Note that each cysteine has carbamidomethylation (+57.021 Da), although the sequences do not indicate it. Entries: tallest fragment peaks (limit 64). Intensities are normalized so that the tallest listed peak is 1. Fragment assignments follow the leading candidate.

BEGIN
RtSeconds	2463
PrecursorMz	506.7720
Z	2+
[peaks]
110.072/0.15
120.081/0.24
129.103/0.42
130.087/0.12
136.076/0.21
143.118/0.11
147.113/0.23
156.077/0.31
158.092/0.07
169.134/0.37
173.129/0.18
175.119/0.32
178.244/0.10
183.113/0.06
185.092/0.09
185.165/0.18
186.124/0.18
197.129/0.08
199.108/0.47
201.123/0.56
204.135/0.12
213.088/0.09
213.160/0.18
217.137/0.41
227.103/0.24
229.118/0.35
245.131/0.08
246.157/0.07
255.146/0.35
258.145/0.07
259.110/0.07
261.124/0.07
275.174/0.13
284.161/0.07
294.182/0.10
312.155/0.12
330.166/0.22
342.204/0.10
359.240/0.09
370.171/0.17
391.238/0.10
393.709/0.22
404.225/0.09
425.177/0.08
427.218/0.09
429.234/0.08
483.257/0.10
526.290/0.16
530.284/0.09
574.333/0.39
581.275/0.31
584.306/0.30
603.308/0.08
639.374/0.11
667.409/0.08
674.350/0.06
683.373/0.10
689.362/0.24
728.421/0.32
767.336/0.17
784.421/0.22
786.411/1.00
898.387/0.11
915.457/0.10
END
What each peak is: 110.072 imm. H, 156.077 y1, 201.123 a2, 229.118 b2, 255.146 y2, 312.155 b3-H2O, 330.166 b3, 370.171 y3, 429.234 b4, 483.257 y4, 530.284 b5, 584.306 y5, 683.373 y6, 784.421 y7
Putative peptide: VETVTIDVH - 99%
PTMs: none | Chemical formula: C44H73N11O16 | Calculated mass: 1011.5237 Da | Matched intensity: 26% | Bonds covered: 7 of 8 | Measured neutral mass: 1011.529 Da | Stretches of unproven order: V1-E2

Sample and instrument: Sample source (organism): Moorella thermoacetica ATCC 39073. Sample details: strain: ATCC 39073. Enzyme: trypsin. Mass spectrometer Orbitrap Fusion Lumos, fragmentation HCD.